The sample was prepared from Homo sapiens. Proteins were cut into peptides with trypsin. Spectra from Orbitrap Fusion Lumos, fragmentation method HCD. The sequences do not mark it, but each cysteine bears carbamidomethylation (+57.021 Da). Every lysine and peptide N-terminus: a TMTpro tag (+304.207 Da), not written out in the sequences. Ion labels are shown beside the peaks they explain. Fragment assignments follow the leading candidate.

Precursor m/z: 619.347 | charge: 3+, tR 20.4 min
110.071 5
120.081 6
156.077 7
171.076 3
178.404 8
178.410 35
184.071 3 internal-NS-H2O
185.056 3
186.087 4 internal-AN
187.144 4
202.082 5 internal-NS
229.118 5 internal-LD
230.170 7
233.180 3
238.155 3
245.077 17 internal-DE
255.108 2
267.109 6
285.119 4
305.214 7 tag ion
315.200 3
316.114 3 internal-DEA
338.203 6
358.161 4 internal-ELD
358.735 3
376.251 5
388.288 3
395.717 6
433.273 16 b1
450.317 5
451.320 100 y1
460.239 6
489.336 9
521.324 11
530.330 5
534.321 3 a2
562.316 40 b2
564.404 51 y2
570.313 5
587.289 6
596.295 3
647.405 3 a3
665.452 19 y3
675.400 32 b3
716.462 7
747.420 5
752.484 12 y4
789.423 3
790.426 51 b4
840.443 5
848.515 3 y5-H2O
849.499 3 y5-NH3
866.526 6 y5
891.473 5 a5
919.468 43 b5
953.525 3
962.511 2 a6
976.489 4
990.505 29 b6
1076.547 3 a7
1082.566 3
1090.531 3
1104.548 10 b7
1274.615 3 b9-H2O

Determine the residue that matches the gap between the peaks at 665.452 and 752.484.
The two peaks differ by 87.032; this matches serine (S), residue mass 87.032.

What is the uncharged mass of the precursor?
Multiplying (m/z − 1.00728) by 3 gives a neutral mass of 1855.019 Da.

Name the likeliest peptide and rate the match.
QELDEANSTIK, 0.99

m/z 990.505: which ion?
The peak at m/z 990.505 belongs to b6, i.e. the first 6 residues (QELDEA), charge 1+.

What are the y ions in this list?
y1, y2, y3, y4 and y5.

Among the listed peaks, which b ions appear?
b1, b2, b3, b4, b5, b6 and b7.